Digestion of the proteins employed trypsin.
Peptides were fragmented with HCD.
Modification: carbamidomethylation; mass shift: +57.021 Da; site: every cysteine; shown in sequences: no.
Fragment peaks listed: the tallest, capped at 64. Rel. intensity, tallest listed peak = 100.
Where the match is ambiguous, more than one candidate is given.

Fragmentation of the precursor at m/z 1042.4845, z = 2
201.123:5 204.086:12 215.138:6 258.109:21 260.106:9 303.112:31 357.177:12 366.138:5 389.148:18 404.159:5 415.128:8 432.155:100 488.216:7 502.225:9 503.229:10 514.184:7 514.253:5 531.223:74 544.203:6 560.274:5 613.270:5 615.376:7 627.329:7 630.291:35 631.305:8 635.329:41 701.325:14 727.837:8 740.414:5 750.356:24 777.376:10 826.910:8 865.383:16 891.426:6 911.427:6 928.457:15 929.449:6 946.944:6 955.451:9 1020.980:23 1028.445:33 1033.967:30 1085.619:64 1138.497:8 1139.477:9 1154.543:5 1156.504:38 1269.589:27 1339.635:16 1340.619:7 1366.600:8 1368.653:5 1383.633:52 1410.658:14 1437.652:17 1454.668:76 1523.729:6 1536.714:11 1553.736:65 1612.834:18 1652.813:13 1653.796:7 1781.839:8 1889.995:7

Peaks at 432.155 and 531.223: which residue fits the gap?
The observed gap, 99.068, agrees with the residue mass of valine (V), 99.068.

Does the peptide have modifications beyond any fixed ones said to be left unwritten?
Yes. Modification entry: carbamylation on the N-terminus.

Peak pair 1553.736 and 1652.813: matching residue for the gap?
The two peaks differ by 99.077; this matches valine (V), residue mass 99.068.

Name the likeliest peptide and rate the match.
1. (carb)-MQEVVANLQYDDGSGMKR (99%)

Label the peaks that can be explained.
y6+ = 635.33, y7+ = 750.36, y8+ = 865.38, y9+ = 1028.45, y10+ = 1156.50, y11+ = 1269.59, y12+ = 1383.63, y13+ = 1454.67, y13++ = 727.84, y14+ = 1553.74, y14++ = 777.38, y15+ = 1652.81, y15++ = 826.91, y16+ = 1781.84, y16++ = 891.43, y17++ = 955.45, b2+ = 303.11, b3+ = 432.16, b4+ = 531.22, b5+ = 630.29, b6+ = 701.33, b8+ = 928.46, y10-H2O+ = 1138.50, y10-NH3+ = 1139.48, y12-NH3+ = 1366.60, y13-NH3+ = 1437.65, y14-NH3+ = 1536.71, y17-NH3++ = 946.94, b3-NH3+ = 415.13, b5-NH3+ = 613.27, b8-NH3+ = 911.43, a3+ = 404.16, a4+ = 503.23, parent-NH3++ = 1033.97, int(QE) = 258.11, int(QEV) = 357.18

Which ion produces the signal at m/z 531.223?
That peak, m/z 531.223, is b4+: the first 4 residues (MQEV), charge 1+.

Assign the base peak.
That's b3+ at m/z 432.155, in other words the first 3 residues (MQE), charge 1+.

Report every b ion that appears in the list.
b2, b3, b4, b5, b6 and b8.